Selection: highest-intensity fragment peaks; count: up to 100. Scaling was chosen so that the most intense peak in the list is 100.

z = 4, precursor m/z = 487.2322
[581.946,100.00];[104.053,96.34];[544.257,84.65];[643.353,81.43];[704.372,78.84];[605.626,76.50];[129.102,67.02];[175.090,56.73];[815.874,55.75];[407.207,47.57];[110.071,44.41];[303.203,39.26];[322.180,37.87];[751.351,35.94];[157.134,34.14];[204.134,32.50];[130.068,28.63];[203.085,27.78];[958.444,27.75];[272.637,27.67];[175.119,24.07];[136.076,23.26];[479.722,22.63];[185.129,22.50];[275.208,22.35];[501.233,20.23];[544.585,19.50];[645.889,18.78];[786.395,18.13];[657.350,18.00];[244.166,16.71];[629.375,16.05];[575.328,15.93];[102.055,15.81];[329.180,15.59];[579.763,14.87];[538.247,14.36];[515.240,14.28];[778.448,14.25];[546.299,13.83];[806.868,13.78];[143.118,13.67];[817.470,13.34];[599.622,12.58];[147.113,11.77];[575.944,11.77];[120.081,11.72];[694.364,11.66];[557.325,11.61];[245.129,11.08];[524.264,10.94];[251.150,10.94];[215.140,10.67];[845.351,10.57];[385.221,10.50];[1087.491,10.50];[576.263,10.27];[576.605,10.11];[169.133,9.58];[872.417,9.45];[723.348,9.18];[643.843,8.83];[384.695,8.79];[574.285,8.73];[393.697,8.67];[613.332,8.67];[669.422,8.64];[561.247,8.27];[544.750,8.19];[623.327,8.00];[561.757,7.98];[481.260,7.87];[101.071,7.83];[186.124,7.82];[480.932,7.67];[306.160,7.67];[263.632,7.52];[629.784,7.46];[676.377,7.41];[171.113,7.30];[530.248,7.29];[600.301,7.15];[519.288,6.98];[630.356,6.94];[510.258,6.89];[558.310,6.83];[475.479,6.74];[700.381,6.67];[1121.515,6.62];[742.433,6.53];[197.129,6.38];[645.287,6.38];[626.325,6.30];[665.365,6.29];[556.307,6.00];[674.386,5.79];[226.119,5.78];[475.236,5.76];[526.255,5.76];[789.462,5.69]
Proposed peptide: MALESRHYGDELHTMR, firm
Theoretical neutral mass: 1944.8935 Da | Mass error: +3.2 ppm | Intensity explained: 46% | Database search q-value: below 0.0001 | Measured neutral mass: 1944.900 Da
Assignments: 175.119: y(1), 306.160: y(2), 407.207: y(3), 272.637: y(4)^2, 657.350: y(5), 329.180: y(5)^2, 786.395: y(6), 393.697: y(6)^2, 958.444: y(8), 479.722: y(8)^2, 1121.515: y(9), 629.784: y(10)^2, 751.351: y(12)^2, 501.233: y(12)^3, 815.874: y(13)^2, 872.417: y(14)^2, 581.946: y(14)^3, 605.626: y(15)^3, 203.085: b(2), 645.287: b(11)^2, 526.255: y(4)-H2O, 263.632: y(4)-H2O^2, 384.695: y(6)-H2O^2, 806.868: y(13)-H2O^2, 175.090: a(2), 157.134: internal AL-CO, 185.129: internal AL, 251.150: internal LH, 102.055: E immonium, 104.053: M immonium, 110.071: H immonium, 136.076: Y immonium

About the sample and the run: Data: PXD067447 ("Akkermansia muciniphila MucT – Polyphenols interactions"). This one is from Akkermansia muciniphila ATCC BAA-835. Sample conditions: strain: MucT (ATCC BAA-835); material: cells; medium: basal medium; treatment: vehicle control; time: 21 h. The proteins had been digested by trypsin. Recorded with HCD fragmentation (instrument: Orbitrap Exploris 480).